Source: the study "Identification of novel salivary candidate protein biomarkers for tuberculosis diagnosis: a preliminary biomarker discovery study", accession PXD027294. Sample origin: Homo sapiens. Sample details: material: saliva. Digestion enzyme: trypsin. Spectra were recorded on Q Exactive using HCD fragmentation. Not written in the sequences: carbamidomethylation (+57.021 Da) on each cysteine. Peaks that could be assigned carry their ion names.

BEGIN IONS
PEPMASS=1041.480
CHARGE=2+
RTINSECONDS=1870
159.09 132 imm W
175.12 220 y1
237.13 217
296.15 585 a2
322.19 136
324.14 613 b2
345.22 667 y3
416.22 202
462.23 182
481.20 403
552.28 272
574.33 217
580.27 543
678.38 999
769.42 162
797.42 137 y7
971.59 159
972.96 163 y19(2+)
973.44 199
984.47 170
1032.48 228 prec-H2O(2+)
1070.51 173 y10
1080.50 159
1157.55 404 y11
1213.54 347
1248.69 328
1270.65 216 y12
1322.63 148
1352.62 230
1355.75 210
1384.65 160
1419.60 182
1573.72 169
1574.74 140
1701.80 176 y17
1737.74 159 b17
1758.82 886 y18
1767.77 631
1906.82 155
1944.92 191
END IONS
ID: HWGGASSEISGSEHTVDGIR
Est. probability: 99%
Taxon: Homo sapiens
Measured neutral mass: 2080.945 Da
Residues whose order the peaks leave open: G4-E8, G11-E13, H14-D17, G18-I19